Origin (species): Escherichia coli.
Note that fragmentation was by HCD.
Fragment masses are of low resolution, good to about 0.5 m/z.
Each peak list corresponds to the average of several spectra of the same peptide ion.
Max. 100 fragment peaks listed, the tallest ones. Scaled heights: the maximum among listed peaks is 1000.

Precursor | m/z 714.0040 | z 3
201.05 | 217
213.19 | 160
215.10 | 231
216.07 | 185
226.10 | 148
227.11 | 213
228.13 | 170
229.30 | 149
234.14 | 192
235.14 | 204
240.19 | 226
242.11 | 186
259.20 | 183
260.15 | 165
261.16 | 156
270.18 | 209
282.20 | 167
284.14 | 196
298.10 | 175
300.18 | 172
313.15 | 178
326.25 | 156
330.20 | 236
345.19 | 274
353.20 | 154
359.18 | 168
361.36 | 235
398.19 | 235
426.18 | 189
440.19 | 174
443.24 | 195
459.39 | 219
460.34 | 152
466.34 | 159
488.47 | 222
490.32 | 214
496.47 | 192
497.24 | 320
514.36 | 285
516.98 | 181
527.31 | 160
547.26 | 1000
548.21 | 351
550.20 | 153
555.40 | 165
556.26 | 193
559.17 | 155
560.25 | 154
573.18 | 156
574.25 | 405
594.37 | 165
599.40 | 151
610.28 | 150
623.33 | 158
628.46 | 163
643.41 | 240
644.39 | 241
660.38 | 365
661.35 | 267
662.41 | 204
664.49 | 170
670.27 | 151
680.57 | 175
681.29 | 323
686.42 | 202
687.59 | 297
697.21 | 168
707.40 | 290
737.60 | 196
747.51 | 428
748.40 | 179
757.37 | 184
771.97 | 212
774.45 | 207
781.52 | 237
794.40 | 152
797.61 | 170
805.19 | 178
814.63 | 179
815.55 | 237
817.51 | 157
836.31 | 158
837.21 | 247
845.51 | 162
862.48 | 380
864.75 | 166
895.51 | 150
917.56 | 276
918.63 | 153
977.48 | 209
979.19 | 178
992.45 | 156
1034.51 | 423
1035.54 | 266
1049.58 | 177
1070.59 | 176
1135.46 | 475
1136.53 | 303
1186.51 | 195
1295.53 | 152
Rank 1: SGANIAFIAC(cam)TGDDSIGESVR (confidence 99%)
Share of listed intensity explained: 32%; Bonds covered: 14 of 20; Species: Escherichia coli
Explained peaks: {"y5": 547.26, "y11": 1135.46, "y7": 747.51, "y10": 1034.51, "y8": 862.48, "y6": 660.38, "y5 iso1": 548.21, "b6-17": 497.24, "y11 iso1": 1136.53, "b6": 514.36, "y10 iso1": 1035.54, "b7-18 or y6-17": 643.41, "b4": 330.20, "y3": 361.36, "y4": 490.32, "y9": 977.48, "b8": 774.45, "b5": 443.24, "y7 iso1": 748.40, "b4-17": 313.15, "b16^2+": 797.61, "b9": 845.51, "y12": 1295.53}